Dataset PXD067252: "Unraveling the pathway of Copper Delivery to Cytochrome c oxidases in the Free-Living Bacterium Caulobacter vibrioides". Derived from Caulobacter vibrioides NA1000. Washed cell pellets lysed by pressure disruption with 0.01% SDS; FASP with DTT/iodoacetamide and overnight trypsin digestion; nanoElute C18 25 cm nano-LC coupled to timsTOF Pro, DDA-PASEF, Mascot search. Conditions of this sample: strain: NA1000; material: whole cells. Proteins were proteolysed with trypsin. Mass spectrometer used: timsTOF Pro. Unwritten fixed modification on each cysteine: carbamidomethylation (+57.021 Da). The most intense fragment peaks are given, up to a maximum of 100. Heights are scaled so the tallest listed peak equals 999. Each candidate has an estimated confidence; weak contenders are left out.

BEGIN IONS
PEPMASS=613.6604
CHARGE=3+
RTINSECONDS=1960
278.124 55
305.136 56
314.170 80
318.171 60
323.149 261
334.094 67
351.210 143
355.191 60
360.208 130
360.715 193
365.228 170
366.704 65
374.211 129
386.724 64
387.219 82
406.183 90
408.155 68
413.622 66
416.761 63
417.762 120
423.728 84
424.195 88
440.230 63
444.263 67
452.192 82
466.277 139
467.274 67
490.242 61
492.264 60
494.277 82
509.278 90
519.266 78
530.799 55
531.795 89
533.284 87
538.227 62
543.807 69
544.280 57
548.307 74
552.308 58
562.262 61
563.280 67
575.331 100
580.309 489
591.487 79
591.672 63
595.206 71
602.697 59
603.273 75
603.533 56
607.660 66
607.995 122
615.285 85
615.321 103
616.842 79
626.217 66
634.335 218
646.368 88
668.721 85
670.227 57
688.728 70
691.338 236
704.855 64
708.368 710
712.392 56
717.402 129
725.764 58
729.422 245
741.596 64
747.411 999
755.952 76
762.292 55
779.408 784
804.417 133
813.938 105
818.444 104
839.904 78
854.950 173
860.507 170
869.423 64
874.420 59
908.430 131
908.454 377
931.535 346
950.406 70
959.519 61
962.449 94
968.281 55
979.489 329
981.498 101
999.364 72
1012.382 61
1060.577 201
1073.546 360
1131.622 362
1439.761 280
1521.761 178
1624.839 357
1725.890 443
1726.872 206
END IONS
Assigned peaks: 314.170 [IAE internal], 374.211 [b7^2+], 424.195 [TNAH internal], 466.277 [b9^2+], 490.242 [y9^2+], 519.266 [b5-H2O], 530.799 [b10^2+], 563.280 [y5-NH3], 580.309 [y5], 607.660 [p-H2O^3+], 607.995 [p-NH3^3+], 634.335 [b6], 691.338 [y6-NH3], 708.368 [y6], 747.411 [b7], 779.408 [y7], 804.417 [y15-NH3^2+], 854.950 [y16-NH3^2+], 860.507 [b8], 908.454 [y8], 931.535 [b9], 962.449 [y9-NH3], 979.489 [y9], 1060.577 [b10], 1131.622 [b11], 1439.761 [y13], 1624.839 [y15], 1725.890 [y16]
Ranked matches:
1) LTNAHPIIAEAQSQFAK - confident
Mass error: -5.0 ppm
Share of listed intensity explained: 54%
Bonds covered: 10 of 16
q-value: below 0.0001
Protein match: Glycosyltransferase family 99 protein WbsX (CCNA_00669, A0A0H3C4C1)
Protein's organism: Caulobacter vibrioides
Precursor neutral mass: 1837.959 Da